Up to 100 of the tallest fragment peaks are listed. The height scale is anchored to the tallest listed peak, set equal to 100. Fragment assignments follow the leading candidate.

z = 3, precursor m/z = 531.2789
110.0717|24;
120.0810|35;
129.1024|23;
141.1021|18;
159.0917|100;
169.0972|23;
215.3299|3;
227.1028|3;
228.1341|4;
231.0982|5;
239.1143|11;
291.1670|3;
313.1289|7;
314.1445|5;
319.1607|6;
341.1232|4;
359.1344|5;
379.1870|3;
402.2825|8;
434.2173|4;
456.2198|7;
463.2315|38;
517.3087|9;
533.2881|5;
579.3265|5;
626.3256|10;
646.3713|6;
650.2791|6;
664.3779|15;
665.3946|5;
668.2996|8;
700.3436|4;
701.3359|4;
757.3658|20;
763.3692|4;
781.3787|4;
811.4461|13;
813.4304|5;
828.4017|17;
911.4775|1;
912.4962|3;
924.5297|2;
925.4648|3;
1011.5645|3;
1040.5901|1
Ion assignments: [(402.2825, "y3 +KVR"), (517.3087, "y4 +D"), (664.3779, "y5 +F"), (811.4461, "y6 +F"), (924.5297, "y7 +L"), (1011.5645, "y8 +S"), (668.2996, "b7"), (781.3787, "b8 +L"), (646.3713, "y5-H2O"), (434.2173, "b5-H2O"), (763.3692, "b8-H2O"), (110.0717, "immonium H"), (120.0810, "immonium F")]
Peptide call: HGVGTESLFFDKVR - 0.90
Molecular formula: C72H110N20O21
Calculated mass: 1590.8154 Da
Intensity explained: 27%
Bond coverage: 6 of 13
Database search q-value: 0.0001
Taxon: Mus musculus
Observed mass: 1590.815 Da

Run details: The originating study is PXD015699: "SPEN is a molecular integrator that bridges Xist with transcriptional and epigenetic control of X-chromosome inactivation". Sample from Mus musculus. Enzyme: trypsin. Fragmentation by HCD; spectra measured on Q Exactive HF-X.